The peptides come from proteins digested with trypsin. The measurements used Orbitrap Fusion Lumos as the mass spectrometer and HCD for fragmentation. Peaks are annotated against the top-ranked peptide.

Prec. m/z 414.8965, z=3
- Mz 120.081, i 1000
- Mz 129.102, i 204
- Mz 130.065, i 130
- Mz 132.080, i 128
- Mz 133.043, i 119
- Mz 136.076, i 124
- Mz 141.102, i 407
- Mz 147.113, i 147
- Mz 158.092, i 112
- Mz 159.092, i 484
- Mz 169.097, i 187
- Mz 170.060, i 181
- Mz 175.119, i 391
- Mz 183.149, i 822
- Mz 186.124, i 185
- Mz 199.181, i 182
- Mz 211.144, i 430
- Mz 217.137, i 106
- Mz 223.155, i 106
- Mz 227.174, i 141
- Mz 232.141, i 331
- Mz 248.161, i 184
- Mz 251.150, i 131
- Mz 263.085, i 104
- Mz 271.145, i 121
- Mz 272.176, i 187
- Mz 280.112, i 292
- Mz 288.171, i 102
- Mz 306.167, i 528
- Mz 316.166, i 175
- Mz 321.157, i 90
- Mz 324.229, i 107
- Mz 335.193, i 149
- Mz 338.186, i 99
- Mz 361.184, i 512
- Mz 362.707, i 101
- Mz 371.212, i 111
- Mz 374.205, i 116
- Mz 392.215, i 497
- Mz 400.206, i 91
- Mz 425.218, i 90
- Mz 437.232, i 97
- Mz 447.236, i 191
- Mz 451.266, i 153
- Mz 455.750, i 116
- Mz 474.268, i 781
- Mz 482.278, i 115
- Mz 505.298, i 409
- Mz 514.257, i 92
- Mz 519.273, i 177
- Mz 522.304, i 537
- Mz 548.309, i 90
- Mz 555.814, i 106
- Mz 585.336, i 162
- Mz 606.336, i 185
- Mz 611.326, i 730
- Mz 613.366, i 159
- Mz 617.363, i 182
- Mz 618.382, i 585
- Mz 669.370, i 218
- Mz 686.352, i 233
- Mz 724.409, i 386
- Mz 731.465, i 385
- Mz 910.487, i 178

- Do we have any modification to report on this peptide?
  Yes, this peptide carries carbamidomethylation on K2.

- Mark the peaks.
  imm F = 120.081 | y_1-NH3 = 158.092 | imm W = 159.092 | y_1 = 175.119 | y_2 = 232.141 | y_5++ = 306.167 | b_2-NH3 = 316.166 | y_3 = 361.184 | y_6++ = 362.707 | internal WIH = 437.232 | y_7-NH3++ = 447.236 | y_7++ = 455.750 | y_4 = 474.268 | b_3 = 519.273 | y_8++ = 548.309 | y_5 = 611.326 | y_6 = 724.409 | y_7 = 910.487

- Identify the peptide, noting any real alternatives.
  FK[Carbamidomethyl]WIHIEGR (0.85)